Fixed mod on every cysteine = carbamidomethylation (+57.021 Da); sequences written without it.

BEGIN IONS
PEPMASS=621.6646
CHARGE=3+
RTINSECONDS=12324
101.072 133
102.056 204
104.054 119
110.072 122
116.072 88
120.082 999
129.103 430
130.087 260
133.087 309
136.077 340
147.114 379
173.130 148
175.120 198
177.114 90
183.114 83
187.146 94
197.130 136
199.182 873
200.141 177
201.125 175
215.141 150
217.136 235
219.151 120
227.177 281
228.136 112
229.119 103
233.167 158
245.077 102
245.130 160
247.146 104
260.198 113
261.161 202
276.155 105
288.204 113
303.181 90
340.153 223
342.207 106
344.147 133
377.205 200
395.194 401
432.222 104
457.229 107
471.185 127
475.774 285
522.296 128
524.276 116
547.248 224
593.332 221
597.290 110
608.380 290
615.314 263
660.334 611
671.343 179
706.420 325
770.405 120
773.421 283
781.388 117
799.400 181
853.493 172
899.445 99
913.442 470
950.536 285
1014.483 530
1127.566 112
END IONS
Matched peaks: {"102.056": "immonium E", "120.082": "immonium F", "129.103": "y1-H2O", "130.087": "y1-NH3", "147.114": "y1", "173.130": "a2", "183.114": "b2-H2O", "201.125": "b2", "276.155": "y2", "457.229": "b8^2", "475.774": "y8^2", "522.296": "y4", "524.276": "y9-NH3^2", "593.332": "y5", "615.314": "b5", "671.343": "b12^2", "706.420": "y6", "781.388": "b7-H2O", "799.400": "b7", "853.493": "y7", "913.442": "b8", "950.536": "y8"}
Peptide candidates: {"LSREEPSNPFLAFVEK": "99%"}
Mods: none
Mass error: +7.8 ppm
Explained intensity: 40%
Cleavages seen: 10 of 15
Residues whose order the peaks leave open: L1-S2, R3-E5, P6-S7, F13-V14

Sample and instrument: Sample species: Homo sapiens. Conditions of this sample: material: cell line; strain: IOSE397. Digestion: trypsin. These are HCD spectra.